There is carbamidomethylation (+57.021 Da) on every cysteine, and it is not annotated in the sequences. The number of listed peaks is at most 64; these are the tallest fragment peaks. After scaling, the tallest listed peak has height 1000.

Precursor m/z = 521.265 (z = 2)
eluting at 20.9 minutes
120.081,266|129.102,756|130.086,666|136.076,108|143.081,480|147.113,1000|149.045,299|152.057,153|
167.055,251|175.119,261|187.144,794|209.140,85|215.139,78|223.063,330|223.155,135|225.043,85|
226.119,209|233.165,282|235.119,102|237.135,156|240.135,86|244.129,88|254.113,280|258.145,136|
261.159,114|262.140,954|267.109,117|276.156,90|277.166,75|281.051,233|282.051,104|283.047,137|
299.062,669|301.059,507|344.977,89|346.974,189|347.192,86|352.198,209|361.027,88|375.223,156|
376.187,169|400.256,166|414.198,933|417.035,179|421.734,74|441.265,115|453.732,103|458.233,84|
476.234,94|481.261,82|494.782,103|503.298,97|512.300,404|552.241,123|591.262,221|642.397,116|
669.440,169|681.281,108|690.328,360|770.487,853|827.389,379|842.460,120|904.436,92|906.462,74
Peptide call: TIHVDEAEK (prob. 0.99)
Modifications: none | Formula: C44H72N12O17 | Explained intensity: 36% | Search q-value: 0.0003 | Protein's organism: Homo sapiens | Observed mass: 1040.515 Da | Cleavage: one end was not made by the enzyme | Order not fixed by the main ion series: T1-I2
Labelled peaks: 147.113 y1 | 414.198 y7(2+) | 187.144 a2 | 129.102 y1-H2O | 130.086 y1-NH3 | 827.389 y7 | 690.328 y6 | 591.262 y5 | 352.198 b3 | 258.145 y2-H2O | 476.234 y4 | 276.156 y2 | 347.192 y3 | 215.139 b2

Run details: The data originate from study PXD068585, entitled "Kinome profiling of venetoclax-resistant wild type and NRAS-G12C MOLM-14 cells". Organism of origin: Homo sapiens. The sample: strain: MOLM-14; material: cells; genotype: NRAS G12C; extract: multiplexed kinase inhibitor bead enrichment. Peptides were generated by digestion with trypsin. For these measurements the instrument was Q Exactive HF and fragmentation was done by HCD.